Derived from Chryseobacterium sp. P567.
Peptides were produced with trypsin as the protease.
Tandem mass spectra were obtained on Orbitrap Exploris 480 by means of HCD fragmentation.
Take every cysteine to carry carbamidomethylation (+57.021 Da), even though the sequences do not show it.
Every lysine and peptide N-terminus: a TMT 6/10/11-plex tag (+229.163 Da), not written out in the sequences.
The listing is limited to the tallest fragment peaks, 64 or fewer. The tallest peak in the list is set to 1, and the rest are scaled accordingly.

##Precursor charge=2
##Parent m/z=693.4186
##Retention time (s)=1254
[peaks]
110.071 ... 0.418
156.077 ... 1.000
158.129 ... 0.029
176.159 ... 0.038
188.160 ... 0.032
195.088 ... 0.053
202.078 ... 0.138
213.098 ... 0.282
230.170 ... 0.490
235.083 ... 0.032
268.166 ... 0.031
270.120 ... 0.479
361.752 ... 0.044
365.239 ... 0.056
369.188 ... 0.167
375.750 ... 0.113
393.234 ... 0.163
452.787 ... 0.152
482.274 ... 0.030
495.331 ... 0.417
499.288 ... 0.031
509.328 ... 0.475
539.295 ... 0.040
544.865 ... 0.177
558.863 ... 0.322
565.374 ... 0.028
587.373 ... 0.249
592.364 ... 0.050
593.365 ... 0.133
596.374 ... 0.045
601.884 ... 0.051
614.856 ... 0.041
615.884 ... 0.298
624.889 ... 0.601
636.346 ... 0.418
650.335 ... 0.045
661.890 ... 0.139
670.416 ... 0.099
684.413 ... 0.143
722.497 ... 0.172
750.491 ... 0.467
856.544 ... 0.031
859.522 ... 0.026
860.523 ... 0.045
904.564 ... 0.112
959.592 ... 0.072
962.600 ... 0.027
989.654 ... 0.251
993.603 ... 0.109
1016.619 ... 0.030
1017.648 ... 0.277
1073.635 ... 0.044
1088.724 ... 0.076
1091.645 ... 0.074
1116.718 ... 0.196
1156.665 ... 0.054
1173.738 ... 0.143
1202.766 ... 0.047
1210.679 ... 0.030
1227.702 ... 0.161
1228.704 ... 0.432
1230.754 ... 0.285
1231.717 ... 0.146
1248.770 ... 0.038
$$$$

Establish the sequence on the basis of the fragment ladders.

A neutral mass of 1384.823 Da follows from the precursor at m/z 693.4186 with charge 2+.

y series, read from the C-terminus, starting from water plus a proton (19.018):
y1 156.077: +137.059 = H
y2 213.098: +57.021 = G
y3 270.120: +57.022 = G
y4 369.188: +99.068 = V
y5 482.274: +113.086 = L/I
y6 539.295: +57.021 = G
y7 636.346: +97.051 = P
y8 993.603: +357.257 = K(+229.16)
Gap from the last y ion to MH+: 392.23 = Y with the terminal +229.16

Starting from a proton (1.007), the b series reads from the N-terminus:
b1 393.234: +392.227 = Y with the terminal +229.16
b2 750.491: +357.257 = K(+229.16)
b4 904.564: +154.073 = a gap consistent with G + P
b5 1017.648: +113.084 = L/I
b6 1116.718: +99.070 = V
b7 1173.738: +57.020 = G
b8 1230.754: +57.016 = G
Spacing between the final b ion and MH+ minus water: 137.07 = H

We match the spectrum to YKPGLVGGH, calculated mass 1384.823 Da. The mass differences alone cannot distinguish L from I.

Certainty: 99%
Peak labels: {"y1+": 156.077, "y2+": 213.098, "y3+": 270.120, "y4+": 369.188, "y5+": 482.274, "y6+": 539.295, "y7+": 636.346, "y8+": 993.603, "b1+": 393.234, "b2+": 750.491, "b4+": 904.564, "b4++": 452.787, "b5+": 1017.648, "b5++": 509.328, "b6+": 1116.718, "b6++": 558.863, "b7+": 1173.738, "b7++": 587.373, "b8+": 1230.754, "b8++": 615.884, "y2-H2O+": 195.088, "a1+": 365.239, "a2+": 722.497, "a5+": 989.654, "a6+": 1088.724, "a8+": 1202.766, "parent-H2O++": 684.413, "int PGL": 268.166, "H immonium": 110.071, "whole tag": 230.170}